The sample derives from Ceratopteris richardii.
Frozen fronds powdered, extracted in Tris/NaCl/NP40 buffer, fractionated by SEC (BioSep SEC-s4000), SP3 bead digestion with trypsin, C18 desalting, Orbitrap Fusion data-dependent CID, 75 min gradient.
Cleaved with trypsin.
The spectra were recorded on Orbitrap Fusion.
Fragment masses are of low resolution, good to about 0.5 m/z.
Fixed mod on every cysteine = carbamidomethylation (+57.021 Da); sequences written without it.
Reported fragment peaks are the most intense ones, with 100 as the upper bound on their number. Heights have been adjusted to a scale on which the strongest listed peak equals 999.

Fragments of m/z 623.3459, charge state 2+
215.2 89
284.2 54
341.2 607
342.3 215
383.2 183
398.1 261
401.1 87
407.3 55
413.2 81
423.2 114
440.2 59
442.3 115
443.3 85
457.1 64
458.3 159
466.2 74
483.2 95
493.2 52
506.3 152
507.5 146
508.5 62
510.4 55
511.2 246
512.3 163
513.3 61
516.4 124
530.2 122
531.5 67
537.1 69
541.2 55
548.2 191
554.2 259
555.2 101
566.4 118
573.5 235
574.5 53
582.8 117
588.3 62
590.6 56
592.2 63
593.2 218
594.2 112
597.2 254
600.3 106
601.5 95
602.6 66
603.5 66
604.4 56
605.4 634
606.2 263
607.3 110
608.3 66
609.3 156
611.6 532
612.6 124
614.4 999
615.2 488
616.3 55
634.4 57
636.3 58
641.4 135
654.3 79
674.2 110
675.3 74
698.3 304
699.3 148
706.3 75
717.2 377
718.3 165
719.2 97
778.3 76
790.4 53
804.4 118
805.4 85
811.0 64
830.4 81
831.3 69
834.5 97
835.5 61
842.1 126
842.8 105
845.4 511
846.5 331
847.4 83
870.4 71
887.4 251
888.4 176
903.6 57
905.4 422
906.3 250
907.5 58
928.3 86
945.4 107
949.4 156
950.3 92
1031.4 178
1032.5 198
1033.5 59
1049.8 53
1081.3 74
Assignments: 341.2: y3; 442.3: y4; 641.4: y7; 698.3: y8; 845.4: y9; 423.2: y9^2; 1031.4: y11; 516.4: y11^2; 215.2: b2; 401.1: b4; 548.2: b5; 605.4: b6; 804.4: b9; 905.4: b10; 284.2: b3-H2O; 383.2: b4-H2O; 530.2: b5-H2O; 887.4: b10-H2O; 614.4: parent-H2O^2; 699.3: y8 isotope; 846.5: y9 isotope; 888.4: b10-H2O isotope; 906.3: b10 isotope
Rank 1: LTSVFGGAATPPK - 99%
Modified residues: none
Formula: C57H92N14O17
Theoretical neutral mass: 1244.6765 Da
Precursor mass error: +0.6 ppm
Matched intensity: 40%
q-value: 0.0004
Protein's organism: Ceratopteris richardii
Precursor neutral mass: 1244.677 Da